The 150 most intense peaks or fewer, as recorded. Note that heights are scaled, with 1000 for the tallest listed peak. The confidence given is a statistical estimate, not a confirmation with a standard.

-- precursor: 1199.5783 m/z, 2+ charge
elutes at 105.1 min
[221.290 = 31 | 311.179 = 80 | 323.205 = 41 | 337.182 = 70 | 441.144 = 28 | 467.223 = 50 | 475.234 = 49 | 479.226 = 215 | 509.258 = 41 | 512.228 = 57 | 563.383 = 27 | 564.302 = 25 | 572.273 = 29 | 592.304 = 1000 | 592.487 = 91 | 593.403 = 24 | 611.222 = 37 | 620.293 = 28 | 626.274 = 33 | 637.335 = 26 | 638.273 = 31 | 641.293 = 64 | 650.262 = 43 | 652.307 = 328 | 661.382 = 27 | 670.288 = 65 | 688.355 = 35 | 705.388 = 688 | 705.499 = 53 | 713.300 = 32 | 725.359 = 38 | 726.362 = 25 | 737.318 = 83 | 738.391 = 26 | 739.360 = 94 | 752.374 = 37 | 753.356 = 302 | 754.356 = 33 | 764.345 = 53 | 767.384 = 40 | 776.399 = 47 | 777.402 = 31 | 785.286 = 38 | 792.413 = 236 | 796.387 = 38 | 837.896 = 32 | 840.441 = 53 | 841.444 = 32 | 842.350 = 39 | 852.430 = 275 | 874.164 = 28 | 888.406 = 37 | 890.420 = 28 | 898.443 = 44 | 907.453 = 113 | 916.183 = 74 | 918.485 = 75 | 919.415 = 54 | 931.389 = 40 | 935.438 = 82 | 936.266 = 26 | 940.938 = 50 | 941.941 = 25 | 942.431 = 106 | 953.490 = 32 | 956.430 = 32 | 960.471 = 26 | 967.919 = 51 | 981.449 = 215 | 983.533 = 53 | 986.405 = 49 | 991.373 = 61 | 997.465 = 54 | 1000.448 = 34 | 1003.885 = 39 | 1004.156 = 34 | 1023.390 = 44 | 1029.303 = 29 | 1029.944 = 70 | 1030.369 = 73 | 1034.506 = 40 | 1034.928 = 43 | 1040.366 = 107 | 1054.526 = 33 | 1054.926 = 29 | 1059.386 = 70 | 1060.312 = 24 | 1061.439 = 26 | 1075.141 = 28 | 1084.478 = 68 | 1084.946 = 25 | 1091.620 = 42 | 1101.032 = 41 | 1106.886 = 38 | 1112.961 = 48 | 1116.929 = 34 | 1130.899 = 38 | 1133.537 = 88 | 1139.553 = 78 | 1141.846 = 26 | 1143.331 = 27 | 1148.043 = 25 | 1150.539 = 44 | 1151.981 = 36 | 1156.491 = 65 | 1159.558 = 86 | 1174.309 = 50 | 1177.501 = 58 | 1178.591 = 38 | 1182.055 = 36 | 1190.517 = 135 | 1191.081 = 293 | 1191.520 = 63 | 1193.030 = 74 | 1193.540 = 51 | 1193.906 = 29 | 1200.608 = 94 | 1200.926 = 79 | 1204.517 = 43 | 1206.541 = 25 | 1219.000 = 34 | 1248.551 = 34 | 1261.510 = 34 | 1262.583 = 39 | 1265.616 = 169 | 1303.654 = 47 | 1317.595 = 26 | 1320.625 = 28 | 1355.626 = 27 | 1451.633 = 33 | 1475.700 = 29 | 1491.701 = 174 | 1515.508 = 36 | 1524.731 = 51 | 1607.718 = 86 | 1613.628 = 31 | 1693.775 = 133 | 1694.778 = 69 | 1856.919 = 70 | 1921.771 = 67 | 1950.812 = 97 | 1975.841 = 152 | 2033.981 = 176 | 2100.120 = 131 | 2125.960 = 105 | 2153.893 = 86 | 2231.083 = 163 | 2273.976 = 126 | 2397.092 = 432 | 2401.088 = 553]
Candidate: (-17.03)-QGPVNLLSDPEQGVEVTGQYER
Confidence: near certain, 99%
Alternative assignments: none
Modifications: cyclisation to pyroglutamate on the N-terminus; Molecular formula: C103H160N28O38; Theoretical neutral mass: 2397.1448 Da; Share of listed intensity explained: 38%; Bonds covered: 12 of 21; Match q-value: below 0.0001; Protein: Inter-alpha-trypsin inhibitor heavy chain H4 (ITIH4, Q14624); Location: 754-775; Species: Homo sapiens; Order not shown by the fragments: Q1-V4, P10-E11, Q12-V14, G18-Q19, Y20-R22
Identified fragments: {"592.30": "b6", "705.39": "b7", "652.31": "y5", "753.36": "y6", "1191.08": "parent-NH3(2+)", "852.43": "y7", "792.41": "b8", "981.45": "y8", "479.23": "b5", "2033.98": "y18", "1491.70": "y13", "1265.62": "y11", "1693.78": "y15", "907.45": "b9", "1133.54": "b11", "1694.78": "y15 isotope", "467.22": "y3", "688.36": "b7-NH3", "754.36": "y6 isotope", "890.42": "b9-NH3", "960.47": "y17(2+)"}

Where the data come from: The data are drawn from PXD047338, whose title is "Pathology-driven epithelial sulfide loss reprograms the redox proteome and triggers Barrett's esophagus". The sample was sourced from Homo sapiens. Recorded for this sample: material: esophageal biopsy. Proteolysis was carried out with trypsin. The data come from timsTOF Pro 2.